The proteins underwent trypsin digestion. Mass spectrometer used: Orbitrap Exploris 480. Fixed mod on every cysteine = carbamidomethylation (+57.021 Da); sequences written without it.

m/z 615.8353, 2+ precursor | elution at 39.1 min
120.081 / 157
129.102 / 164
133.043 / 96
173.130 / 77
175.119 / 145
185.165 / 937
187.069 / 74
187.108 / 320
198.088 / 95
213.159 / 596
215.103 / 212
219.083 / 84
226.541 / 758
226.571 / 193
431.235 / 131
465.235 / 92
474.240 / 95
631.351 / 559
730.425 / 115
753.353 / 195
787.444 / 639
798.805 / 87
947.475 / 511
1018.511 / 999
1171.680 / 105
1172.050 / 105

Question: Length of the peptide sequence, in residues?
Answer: 12 residues in total.

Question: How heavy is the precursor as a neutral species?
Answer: That works out to 1229.656 Da: (m/z − 1.00728) × 2.

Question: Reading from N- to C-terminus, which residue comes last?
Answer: The residue is arginine (R).

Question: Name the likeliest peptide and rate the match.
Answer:
1. IVACGVSLANAR: almost certain, 99%

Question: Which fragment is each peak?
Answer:
imm(C(cam)): 133.043
y1: 175.119
a2: 185.165
int. VS: 187.108
b2: 213.159
y4: 431.235
y9-H2O^2+: 465.235
y9^2+: 474.240
y6: 631.351
y7: 730.425
y8: 787.444
y9: 947.475
y10: 1018.511

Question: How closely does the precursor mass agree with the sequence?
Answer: From the calculated m/z, 615.8348, an error of +0.8 ppm follows.

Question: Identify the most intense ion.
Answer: m/z 1018.511 corresponds to y10, i.e. the last 10 residues (ACGVSLANAR), charge 1+.

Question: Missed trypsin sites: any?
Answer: No missed cleavages.